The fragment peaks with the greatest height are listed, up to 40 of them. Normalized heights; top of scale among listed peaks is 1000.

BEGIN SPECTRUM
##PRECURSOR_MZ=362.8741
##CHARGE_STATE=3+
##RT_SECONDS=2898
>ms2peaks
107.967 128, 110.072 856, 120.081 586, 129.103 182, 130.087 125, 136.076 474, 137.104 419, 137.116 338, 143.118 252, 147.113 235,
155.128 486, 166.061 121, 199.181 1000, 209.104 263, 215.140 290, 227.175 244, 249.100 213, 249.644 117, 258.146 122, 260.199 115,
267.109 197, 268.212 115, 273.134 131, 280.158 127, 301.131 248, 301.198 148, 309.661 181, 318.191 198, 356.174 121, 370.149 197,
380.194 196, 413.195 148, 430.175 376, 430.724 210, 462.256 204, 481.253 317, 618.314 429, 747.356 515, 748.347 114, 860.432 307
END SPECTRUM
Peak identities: {"y1 +K(+8.01)": 155.128, "y2 +Y": 318.191, "y3 +Y": 481.253, "y4 +H": 618.314, "y4 2+": 309.661, "y5 +E": 747.356, "y6 2+ +L": 430.724, "b2 +IL": 227.175, "y1-H2O": 137.116, "a2": 199.181, "int. EH-H2O": 249.100, "int. EH": 267.109, "int. HY-CO": 273.134, "int. HY": 301.131, "int. LEH": 380.194, "int. EHY": 430.175, "Imm-H": 110.072, "Imm-Y": 136.076}
Candidates:
- ILLEHYYK(+8.01), probability 0.99
Molecular formula: C47[13C]6H79N9[15N]2O13
Error: +0.4 ppm
Explained intensity: 60%
Protein: Integrator complex subunit 4 (INTS4, Q96HW7)
Species: Homo sapiens
Precursor neutral mass: 1085.600 Da

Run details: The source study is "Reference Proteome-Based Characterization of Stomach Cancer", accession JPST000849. Species: Homo sapiens. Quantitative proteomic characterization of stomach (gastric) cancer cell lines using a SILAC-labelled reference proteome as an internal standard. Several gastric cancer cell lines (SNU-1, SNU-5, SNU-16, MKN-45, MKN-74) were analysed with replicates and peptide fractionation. Sample conditions: strain: SNU-16; material: cells; health: stomach cancer; fraction: fraction 6. Proteins were proteolysed with trypsin. Acquisition details: instrument Q Exactive, fragmentation HCD.